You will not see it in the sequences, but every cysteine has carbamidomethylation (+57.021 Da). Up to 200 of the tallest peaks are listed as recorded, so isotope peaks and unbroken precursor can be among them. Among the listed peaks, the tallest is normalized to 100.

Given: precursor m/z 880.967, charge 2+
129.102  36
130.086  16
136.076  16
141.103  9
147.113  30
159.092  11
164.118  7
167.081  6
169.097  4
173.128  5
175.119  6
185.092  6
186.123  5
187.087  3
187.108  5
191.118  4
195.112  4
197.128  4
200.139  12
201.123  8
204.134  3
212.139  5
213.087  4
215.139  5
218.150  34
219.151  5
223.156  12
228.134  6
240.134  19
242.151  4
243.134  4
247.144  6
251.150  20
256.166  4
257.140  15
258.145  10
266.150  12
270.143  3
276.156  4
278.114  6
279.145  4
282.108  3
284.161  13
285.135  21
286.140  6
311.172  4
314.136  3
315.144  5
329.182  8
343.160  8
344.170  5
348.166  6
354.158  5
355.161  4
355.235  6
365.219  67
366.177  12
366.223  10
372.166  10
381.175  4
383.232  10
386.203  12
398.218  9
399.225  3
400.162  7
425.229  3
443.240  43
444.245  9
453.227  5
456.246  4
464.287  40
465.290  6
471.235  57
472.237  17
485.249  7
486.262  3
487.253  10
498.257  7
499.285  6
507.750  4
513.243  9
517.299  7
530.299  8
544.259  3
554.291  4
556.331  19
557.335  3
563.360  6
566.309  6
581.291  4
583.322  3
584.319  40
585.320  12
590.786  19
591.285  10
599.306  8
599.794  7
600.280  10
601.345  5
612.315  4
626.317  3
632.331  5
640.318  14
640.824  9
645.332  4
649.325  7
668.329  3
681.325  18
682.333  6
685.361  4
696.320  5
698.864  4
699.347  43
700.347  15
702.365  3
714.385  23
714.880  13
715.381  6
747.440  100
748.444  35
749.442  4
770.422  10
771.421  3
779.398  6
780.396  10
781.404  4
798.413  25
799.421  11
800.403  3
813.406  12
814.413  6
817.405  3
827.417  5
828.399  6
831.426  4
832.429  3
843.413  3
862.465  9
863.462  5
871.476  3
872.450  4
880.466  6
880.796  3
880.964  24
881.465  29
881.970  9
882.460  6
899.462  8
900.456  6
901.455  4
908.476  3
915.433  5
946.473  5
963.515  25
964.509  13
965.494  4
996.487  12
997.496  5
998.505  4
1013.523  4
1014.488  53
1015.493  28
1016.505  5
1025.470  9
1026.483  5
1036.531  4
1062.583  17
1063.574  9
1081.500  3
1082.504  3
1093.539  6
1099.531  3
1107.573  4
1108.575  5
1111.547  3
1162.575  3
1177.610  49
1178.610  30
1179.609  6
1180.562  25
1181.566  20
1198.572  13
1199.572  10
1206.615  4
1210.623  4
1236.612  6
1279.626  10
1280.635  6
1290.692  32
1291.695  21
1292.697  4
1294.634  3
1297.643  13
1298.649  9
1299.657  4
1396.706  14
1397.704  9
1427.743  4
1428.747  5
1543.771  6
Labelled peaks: 747.440 is y7; 365.219 is y3; 471.235 is b4; 1014.488 is b9; 1177.610 is y11; 443.240 is a4; 699.347 is b6; 464.287 is y4; 584.319 is b5; 129.102 is y1-H2O; 748.444 is y7 13C; 218.150 is y2; 1290.692 is y12; 147.113 is y1; 1178.610 is y11 13C; 881.465 is prec^2 13C; 1015.493 is b9 13C; 1180.562 is b11-H2O; 963.515 is y9; 798.413 is b7; 880.964 is prec^2; 714.385 is y13^2; 285.135 is internal FH; 1291.695 is y12 13C; 251.150 is internal HL; 1181.566 is b11-H2O 13C; 590.786 is b11-H2O^2; 472.237 is b4 13C; 1062.583 is y10; 130.086 is y1-NH3; 700.347 is b6 13C; 257.140 is internal FH-CO; 640.318 is b12-H2O^2; 1396.706 is b13; 1198.572 is b11; 1297.643 is b12; 714.880 is y13^2 13C; 284.161 is internal PSV; 223.156 is internal HL-CO; 266.150 is internal PSV-H2O; 996.487 is b9-H2O; 366.177 is internal HLD; 200.139 is y2-H2O; 585.320 is b5 13C; 799.421 is b7 13C; 372.166 is internal SFH; 366.223 is y3 13C; 1279.626 is b12-H2O; 1199.572 is b11 13C; 383.232 is internal PSVV; 770.422 is a7; 591.285 is b11-H2O^2 13C; 1298.649 is b12 13C; 862.465 is y8; 444.245 is a4 13C; 881.970 is prec^2 13C2; 398.218 is internal FHL; 1397.704 is b13 13C; 640.824 is b12-H2O^2 13C; 513.243 is internal FHLD; 530.299 is internal PSVVF; 201.123 is y2-NH3; 899.462 is b8; 485.249 is internal SFHL; 599.794 is b11^2; 649.325 is b12^2; 167.081 is internal PS-H2O; 465.290 is y4 13C; 779.398 is y14-NH3^2; 1543.771 is b14; 1093.539 is b10-H2O; 563.360 is y5; 185.092 is internal PS; 566.309 is b5-H2O; 715.381 is y13^2 13C2; 247.144 is internal VF; 1280.635 is b12-H2O 13C; 1179.609 is y11 13C2; 286.140 is internal FH 13C; 997.496 is b9-H2O 13C; 219.151 is internal VF-CO; 453.227 is b4-H2O; 863.462 is y8 13C; 1428.747 is y13 13C; 187.108 is b2; 354.158 is internal SFH-H2O; 1016.505 is b9 13C2; 507.750 is b9^2; 169.097 is b2-H2O; 1427.743 is y13; 749.442 is y7 13C2; 1292.697 is y12 13C2; 872.450 is prec-NH3^2; 998.505 is b9-H2O 13C2; 213.087 is internal DP; 831.426 is y15^2; 1299.657 is b12 13C2; 698.864 is b13^2; 771.421 is a7 13C; 399.225 is internal FHL 13C; 1111.547 is b10; 314.136 is internal TDP
Ranking:
#1 VSFHLDVTDPSVVFAK, 99%
Mods: none; Formula: C82H125N19O24; Backbone bonds with an ion: 15 of 15; Source protein: Obscurin (OBSCN, A0A8W4FKS7); Position in protein: 1726-1741; Precursor neutral mass: 1759.919 Da

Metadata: Source species: Sus scrofa domesticus. Decellularized porcine heart extracellular matrix (HEM) hydrogel, used as a scaffold for engineered human cardiac tissues, was profiled by bottom-up proteomics. The design tests reproducibility across production batches from one donor (A#1–A#3) and across different donor hearts (A, B, C). Porcine hearts decellularized and processed to ECM hydrogel; bottom-up proteomics digestion; LC-MS/MS on Q Exactive HF. Recorded for this sample: material: decellularized heart extracellular matrix hydrogel. The peptides come from proteins digested with trypsin. The measurements used Q Exactive HF as the mass spectrometer and HCD for fragmentation.